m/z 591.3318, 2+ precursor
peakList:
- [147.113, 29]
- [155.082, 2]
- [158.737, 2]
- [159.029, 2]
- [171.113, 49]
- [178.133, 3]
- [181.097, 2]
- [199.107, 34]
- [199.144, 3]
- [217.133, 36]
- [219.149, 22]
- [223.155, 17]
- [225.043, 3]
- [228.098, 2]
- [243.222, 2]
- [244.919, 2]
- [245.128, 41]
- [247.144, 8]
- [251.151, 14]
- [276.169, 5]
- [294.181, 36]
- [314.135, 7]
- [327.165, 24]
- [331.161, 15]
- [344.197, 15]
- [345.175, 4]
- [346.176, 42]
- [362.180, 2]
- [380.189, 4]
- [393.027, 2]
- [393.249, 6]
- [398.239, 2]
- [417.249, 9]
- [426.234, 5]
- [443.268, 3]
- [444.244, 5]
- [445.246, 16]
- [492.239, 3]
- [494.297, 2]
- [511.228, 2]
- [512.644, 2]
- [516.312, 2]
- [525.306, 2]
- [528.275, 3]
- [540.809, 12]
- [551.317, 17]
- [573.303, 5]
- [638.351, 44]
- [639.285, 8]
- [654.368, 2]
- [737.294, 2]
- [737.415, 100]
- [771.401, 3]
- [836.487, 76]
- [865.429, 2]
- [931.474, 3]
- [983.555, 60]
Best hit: TPFVVSGTVFK
Reliability: high
Mods: none; Mass error: -0.1 ppm; Bond coverage: 10 of 10; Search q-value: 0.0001; From protein: Probable 3-ketoacyl-CoA thiolase (hadb-1, P34255); Residues: 34-44; Organism: Caenorhabditis elegans; Residues the ladder does not order: none
Peak identities:
* 147.113 = y1
* 294.181 = y2
* 393.249 = y3
* 494.297 = y4
* 551.317 = y5
* 638.351 = y6
* 737.415 = y7
* 836.487 = y8
* 983.555 = y9
* 540.809 = y10++
* 199.107 = b2
* 346.176 = b3
* 445.246 = b4
* 276.169 = y2-H2O
* 181.097 = b2-H2O
* 771.401 = b8-H2O
* 171.113 = a2
* 417.249 = a4
* 199.144 = internal VV
* 217.133 = internal PF-CO
* 219.149 = internal FV-CO
* 245.128 = internal PF
* 247.144 = internal FV
* 344.197 = internal PFV
* 345.175 = internal VSGT
* 443.268 = internal PFVV

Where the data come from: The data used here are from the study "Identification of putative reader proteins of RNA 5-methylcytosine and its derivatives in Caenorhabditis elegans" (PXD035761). Species sampled: Caenorhabditis elegans. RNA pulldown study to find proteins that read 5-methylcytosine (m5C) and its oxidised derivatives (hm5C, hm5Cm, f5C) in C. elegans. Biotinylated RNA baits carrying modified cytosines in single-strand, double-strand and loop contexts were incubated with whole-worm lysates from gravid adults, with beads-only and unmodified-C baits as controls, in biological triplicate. Sample conditions: material: whole worm lysate, RNA bait pulldown; time: gravid adult; medium: NGM plates with E. coli HB101. The digesting enzyme was trypsin. For these measurements the instrument was Q Exactive. Note that fragments of known charge are reported as if singly charged.